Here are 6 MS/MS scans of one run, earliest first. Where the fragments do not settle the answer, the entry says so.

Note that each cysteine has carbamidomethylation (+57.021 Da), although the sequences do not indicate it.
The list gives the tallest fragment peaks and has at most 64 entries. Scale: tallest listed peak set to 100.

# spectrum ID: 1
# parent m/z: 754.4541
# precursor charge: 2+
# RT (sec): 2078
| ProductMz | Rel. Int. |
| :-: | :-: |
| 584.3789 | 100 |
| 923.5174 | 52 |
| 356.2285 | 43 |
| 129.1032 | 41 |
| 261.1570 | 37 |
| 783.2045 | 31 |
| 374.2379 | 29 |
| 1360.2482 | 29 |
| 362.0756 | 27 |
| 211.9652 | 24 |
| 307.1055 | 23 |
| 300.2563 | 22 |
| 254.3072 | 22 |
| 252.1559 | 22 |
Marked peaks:
ion	m/z
y2	261.1570
y3	374.2379
y5	584.3789
b4	356.2285
b10	923.5174
y1-H2O	129.1032
Likeliest peptide: KGAVSPVGVQPILNK isolated at M+1 0.90
PTMs: none; Calculated mass: 1505.8930 Da; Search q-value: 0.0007; Order not shown by the fragments: K1-V4, S5-Q10, P11-I12, N14-K15

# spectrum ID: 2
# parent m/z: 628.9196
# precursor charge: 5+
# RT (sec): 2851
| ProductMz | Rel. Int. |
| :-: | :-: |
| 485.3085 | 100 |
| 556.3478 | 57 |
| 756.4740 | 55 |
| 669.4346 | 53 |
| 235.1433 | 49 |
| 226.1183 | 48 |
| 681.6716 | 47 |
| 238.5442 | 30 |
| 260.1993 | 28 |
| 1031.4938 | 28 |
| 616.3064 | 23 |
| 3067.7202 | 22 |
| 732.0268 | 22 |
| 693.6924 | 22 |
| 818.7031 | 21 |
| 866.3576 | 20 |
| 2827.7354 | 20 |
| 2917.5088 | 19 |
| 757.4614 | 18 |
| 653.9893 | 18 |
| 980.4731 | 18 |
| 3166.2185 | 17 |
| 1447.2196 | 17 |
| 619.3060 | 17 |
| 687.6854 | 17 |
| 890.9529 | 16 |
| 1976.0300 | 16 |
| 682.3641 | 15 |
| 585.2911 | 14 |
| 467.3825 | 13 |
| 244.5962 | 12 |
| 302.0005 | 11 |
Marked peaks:
ion	m/z
y2	260.1993
y4	485.3085
y5	556.3478
y6	669.4346
y7	756.4740
b17^3	616.3064
b18^2	980.4731
b18^3	653.9893
b19^3	687.6854
a2	235.1433
PQ internal	226.1183
Likeliest peptide: YVSHGATGKGNDQVRFELTCYSLAPQIK isolated at M+1 0.80; YVSHGATGKGN(deam)DQVRFELTCYSLAPQIK 0.05

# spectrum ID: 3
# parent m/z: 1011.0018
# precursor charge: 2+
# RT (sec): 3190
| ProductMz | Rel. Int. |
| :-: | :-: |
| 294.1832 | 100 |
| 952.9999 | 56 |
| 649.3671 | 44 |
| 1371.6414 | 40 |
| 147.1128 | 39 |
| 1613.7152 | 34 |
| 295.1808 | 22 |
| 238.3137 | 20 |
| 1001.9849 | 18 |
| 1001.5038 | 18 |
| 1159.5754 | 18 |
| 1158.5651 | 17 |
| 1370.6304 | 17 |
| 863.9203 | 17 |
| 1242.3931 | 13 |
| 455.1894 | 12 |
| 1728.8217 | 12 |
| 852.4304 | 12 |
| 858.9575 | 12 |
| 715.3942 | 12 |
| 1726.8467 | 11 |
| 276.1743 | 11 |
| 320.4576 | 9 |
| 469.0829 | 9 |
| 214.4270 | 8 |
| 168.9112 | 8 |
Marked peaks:
ion	m/z
y1	147.1128
y2	294.1832
y6	649.3671
b11	1158.5651
b13	1370.6304
parent-NH3^2	1001.5038
PDAGN internal	455.1894
b11 iso1	1159.5754
b13 iso1	1371.6414
Likeliest peptide: DGMSAEGLLRQPDAGNIFK isolated at M+2 0.25; DGMSAEGLLRQPDAGN(deam)IFK isolated at M+1 0.15; DGMSAEGLLRQ(deam)PDAGNIFK isolated at M+1 0.15; something unlisted 0.45

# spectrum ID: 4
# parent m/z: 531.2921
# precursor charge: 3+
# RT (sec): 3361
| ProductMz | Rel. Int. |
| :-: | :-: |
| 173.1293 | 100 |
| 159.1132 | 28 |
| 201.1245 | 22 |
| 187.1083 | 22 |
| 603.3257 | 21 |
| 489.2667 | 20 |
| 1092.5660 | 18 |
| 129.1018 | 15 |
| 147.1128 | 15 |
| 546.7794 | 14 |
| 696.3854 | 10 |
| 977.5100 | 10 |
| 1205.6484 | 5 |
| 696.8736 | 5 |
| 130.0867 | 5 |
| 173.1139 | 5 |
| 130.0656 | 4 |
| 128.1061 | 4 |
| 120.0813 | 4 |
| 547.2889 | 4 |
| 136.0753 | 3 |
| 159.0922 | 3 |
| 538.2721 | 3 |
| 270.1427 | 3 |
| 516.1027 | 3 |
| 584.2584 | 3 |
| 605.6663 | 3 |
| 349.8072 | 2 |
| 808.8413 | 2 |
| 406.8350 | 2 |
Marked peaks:
ion	m/z
y1	147.1128
y8^2	489.2667
y9	1092.5660
y9^2	546.7794
y10	1205.6484
y10^2	603.3257
y12^2	696.3854
b2	201.1245
y1-H2O	129.1018
y1-NH3	130.0867
y9-NH3^2	538.2721
b3-H2O	270.1427
a2	173.1293
VS-CO internal	159.1132
VS internal	187.1083
F immonium	120.0813
W immonium	159.0922
Likeliest peptide: TVSVLN(deam)GGFRNWLK 0.85; something unlisted 0.15
PTMs: deamidation on N6; Calculated mass: 1590.8518 Da; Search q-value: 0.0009; Order not shown by the fragments: T1-V2, S3-V4, G7-L13

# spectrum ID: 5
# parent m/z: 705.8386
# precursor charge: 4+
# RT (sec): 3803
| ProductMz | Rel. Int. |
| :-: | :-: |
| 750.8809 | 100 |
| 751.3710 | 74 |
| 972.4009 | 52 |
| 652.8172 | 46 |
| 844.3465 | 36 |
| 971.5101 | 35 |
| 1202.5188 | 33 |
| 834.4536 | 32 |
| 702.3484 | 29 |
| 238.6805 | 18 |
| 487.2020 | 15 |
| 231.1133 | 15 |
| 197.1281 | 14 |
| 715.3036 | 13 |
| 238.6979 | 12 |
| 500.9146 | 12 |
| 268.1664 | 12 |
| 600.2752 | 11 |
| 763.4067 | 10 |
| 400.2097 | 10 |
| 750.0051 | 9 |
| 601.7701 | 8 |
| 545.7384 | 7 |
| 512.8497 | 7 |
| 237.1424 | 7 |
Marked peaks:
ion	m/z
y6	763.4067
y7	834.4536
y8	971.5101
y11^2	652.8172
y12^2	702.3484
y13^2	750.8809
y13^3	500.9146
b4	487.2020
b5	600.2752
b6	715.3036
b7	844.3465
b8	972.4009
b10-H2O	1202.5188
b10-H2O^2	601.7701
VP internal	197.1281
PVA internal	268.1664
Likeliest peptide: DSFHLDEQFTVPVAMMHAQSYPLR isolated at M+1 0.90
PTMs: none; Calculated mass: 2818.3207 Da; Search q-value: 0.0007; Order not shown by the fragments: D1-H4, F9-V11, A14-M16, Q19-R24

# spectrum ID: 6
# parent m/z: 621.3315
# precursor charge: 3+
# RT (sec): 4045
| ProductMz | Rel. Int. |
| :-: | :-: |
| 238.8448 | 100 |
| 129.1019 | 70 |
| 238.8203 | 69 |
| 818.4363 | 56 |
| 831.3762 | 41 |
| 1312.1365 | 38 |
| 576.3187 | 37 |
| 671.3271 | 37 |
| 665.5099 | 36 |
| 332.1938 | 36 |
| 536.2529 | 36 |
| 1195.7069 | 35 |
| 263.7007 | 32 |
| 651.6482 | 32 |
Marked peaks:
ion	m/z
y3	332.1938
y5	576.3187
y7	818.4363
b9	831.3762
y1-H2O	129.1019
Likeliest peptide: TSAGDKGVDVIIEMLANK isolated at M+1 0.60; something unlisted 0.40

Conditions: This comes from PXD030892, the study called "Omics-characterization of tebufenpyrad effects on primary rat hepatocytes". Species sampled: Rattus norvegicus. The sample: treatment: vehicle (DMSO); dose: 0 µM (1% DMSO); time: 24 h. Digestion: trypsin. Measurements were performed with Q Exactive as the instrument.